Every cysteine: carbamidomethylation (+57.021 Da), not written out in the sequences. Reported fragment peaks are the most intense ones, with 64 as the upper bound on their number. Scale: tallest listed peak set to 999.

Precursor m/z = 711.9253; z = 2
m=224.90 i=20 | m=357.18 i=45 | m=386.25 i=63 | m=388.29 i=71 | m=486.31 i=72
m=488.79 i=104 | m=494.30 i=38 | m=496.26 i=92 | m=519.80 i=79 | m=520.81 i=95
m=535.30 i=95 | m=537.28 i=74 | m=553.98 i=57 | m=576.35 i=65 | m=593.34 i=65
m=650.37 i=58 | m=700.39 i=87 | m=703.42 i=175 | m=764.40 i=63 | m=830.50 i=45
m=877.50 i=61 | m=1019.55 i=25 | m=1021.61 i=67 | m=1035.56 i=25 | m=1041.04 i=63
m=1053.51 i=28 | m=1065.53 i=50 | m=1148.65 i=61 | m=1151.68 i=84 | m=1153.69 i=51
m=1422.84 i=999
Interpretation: ATVLHAGGITNLKK
Match probability: 90%
Competing matches: none in contention
Modified residues: none
Chemical formula: C63H111N19O18
Monoisotopic mass: 1421.8354 Da
Precursor mass error: +0.4 ppm
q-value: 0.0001
Protein's organism: Caulobacter vibrioides
Interpreted peaks:
m=224.90 i=20 unknown | m=357.18 i=45 unknown | m=386.25 i=63 unknown | m=388.29 i=71 y3 | m=486.31 i=72 unknown
m=488.79 i=104 unknown | m=494.30 i=38 unknown | m=496.26 i=92 unknown | m=519.80 i=79 y10^2 | m=520.81 i=95 unknown
m=535.30 i=95 unknown | m=537.28 i=74 unknown | m=553.98 i=57 unknown | m=576.35 i=65 y11^2 | m=593.34 i=65 b6
m=650.37 i=58 b7 | m=700.39 i=87 unknown | m=703.42 i=175 prec-17^2 | m=764.40 i=63 unknown | m=830.50 i=45 y8
m=877.50 i=61 unknown | m=1019.55 i=25 unknown | m=1021.61 i=67 unknown | m=1035.56 i=25 b11 | m=1041.04 i=63 unknown
m=1053.51 i=28 unknown | m=1065.53 i=50 unknown | m=1148.65 i=61 b12 | m=1151.68 i=84 y11 | m=1153.69 i=51 unknown
m=1422.84 i=999 prec

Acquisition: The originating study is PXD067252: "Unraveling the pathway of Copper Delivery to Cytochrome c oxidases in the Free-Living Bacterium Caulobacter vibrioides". Sample organism: Caulobacter vibrioides NA1000. The digest was prepared with trypsin. Note that the instrument was timsTOF Pro.